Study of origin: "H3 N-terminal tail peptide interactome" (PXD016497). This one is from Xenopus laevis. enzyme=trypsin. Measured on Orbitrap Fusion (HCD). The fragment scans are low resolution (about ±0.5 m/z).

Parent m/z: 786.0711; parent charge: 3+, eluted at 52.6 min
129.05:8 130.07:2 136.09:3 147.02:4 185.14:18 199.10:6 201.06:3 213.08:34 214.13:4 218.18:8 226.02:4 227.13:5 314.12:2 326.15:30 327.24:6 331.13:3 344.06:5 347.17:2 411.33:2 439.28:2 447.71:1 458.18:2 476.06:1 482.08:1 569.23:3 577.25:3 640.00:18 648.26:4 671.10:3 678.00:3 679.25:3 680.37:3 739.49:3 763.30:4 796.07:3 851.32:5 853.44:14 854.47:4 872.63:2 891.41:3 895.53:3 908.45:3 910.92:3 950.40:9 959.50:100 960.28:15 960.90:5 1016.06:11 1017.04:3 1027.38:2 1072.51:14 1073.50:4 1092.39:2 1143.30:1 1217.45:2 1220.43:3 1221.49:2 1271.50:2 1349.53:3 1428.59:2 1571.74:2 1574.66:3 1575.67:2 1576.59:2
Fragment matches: 147.02 is y(1) +K; 218.18 is y(2) +A; 347.17 is y(3) +E; 577.25 is y(5) +TE; 648.26 is y(6) +A; 763.30 is y(7) +D; 891.41 is y(8) +K; 1220.43 is y(11) +EAE; 1349.53 is y(12) +E; 739.49 is y(13)^2+ +K; 1574.66 is y(14) +P; 853.44 is y(15)^2+ +M; 910.92 is y(16)^2+ +D; 959.50 is y(17)^2+ +P; 640.00 is y(17)^3+; 1016.06 is y(18)^2+ +I; 1072.51 is y(19)^2+ +L; 213.08 is b(2) +VI; 326.15 is b(3) +L; 439.28 is b(4) +I; 129.05 is y(1)-H2O; 201.06 is y(2)-NH3; 950.40 is y(17)-H2O^2+; 185.14 is a(2); 1221.49 is y(11) 13C; 1575.67 is y(14) 13C
Call: VILIPDMPKEEAEKDATEEAK [near certain, 99%]
Elemental formula: C102H170N24O37S
Calculated mass: 2355.1879 Da
Explained intensity: 71%
Bonds covered: 16 of 20
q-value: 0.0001
Measured neutral mass: 2355.191 Da
Stretches of unproven order: V1-I2, E11-E13, T17-E18